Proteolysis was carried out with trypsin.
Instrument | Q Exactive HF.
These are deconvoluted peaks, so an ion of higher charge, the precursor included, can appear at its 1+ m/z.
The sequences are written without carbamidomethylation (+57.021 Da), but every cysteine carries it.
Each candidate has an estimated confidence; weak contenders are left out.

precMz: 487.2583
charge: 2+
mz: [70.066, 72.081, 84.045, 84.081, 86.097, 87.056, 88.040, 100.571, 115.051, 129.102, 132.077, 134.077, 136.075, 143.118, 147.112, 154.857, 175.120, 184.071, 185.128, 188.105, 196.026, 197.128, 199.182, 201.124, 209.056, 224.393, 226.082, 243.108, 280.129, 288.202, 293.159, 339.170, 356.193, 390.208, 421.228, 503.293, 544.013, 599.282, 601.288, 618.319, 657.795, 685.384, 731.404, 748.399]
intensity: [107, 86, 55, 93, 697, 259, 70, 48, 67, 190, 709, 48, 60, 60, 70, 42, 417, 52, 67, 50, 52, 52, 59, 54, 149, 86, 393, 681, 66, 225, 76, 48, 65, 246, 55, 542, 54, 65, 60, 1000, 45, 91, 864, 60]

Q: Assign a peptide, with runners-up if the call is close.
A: NQIDLSQR - near certain, 99%

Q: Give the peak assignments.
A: 618.32 -> y5 | 731.40 -> y6 | 86.10 -> immonium L/I | 243.11 -> b2 | 503.29 -> y4 | 175.12 -> y1 | 226.08 -> b2-NH3 | 87.06 -> a1 | 390.21 -> y3 | 88.04 -> immonium D | 356.19 -> b3 | 601.29 -> y5-NH3 | 84.05 -> immonium Q-NH3 | 421.23 -> y7-H2O++ | 201.12 -> internal-LS | 339.17 -> b3-NH3